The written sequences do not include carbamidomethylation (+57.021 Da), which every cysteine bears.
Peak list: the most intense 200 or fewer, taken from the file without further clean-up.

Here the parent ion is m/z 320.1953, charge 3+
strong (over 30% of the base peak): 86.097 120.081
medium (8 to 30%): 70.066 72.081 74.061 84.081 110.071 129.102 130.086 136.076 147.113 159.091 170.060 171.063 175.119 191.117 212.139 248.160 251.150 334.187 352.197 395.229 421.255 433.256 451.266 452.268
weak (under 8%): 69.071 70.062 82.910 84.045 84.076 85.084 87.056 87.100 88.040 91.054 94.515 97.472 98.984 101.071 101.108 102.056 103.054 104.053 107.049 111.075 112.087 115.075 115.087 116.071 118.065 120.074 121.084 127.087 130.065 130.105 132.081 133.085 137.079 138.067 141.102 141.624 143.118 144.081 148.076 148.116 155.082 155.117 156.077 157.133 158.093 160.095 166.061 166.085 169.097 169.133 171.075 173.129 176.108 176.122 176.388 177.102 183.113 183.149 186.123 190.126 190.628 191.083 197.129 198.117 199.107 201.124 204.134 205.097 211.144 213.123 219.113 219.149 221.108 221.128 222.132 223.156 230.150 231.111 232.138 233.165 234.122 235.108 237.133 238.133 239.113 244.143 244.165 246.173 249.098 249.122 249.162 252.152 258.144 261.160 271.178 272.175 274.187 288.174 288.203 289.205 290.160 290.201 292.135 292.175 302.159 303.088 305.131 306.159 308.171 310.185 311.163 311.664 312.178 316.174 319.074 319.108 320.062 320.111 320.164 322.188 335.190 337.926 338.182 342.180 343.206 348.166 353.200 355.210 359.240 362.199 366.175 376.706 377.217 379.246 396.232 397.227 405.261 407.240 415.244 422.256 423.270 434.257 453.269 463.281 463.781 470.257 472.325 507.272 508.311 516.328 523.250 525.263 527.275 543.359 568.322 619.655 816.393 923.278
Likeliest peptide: LHTVLFTK
Match confidence: almost certain
Also possible: none in contention
Formula: C46H75N11O11 | Backbone bonds with an ion: 6 of 7 | Taxon: Mus musculus | Observed mass: 957.564 Da | Stretches of unproven order: L1-H2
Interpreted peaks: [(147.11, "y1"), (74.06, "y1++"), (248.16, "y2"), (395.23, "y3"), (198.12, "y3++"), (508.31, "y4"), (251.15, "b2"), (352.20, "b3"), (451.27, "b4"), (129.10, "y1-H2O"), (130.09, "y1-NH3"), (230.15, "y2-H2O"), (116.07, "y2-NH3++"), (377.22, "y3-H2O"), (334.19, "b3-H2O"), (433.26, "b4-H2O"), (223.16, "a2"), (423.27, "a4"), (173.13, "int(TV-CO)"), (183.11, "int(TV-H2O)"), (201.12, "int(TV)"), (221.13, "int(FT-CO)"), (231.11, "int(FT-H2O)"), (233.17, "int(LF-CO)"), (239.11, "int(HT)"), (249.12, "int(FT)"), (261.16, "int(LF)"), (338.18, "int(HTV)"), (72.08, "Imm-V"), (84.08, "Imm-K-NH3"), (86.10, "Imm-L/I"), (101.11, "Imm-K"), (110.07, "Imm-H"), (120.08, "Imm-F"), (85.08, "Imm-K-NH3 isotope"), (87.10, "Imm-L/I isotope"), (111.08, "Imm-H isotope"), (121.08, "Imm-F isotope"), (130.11, "y1-H2O isotope"), (148.12, "y1 isotope"), (222.13, "int(FT-CO) isotope"), (249.16, "y2 isotope"), (252.15, "b2 isotope"), (335.19, "b3-H2O isotope"), (353.20, "b3 isotope"), (396.23, "y3 isotope"), (434.26, "b4-H2O isotope")]

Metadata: Organism(s): Mus musculus. Recorded for this sample: genotype: wild type. Proteins were subjected to digestion with trypsin. Setup: Q Exactive Plus, HCD.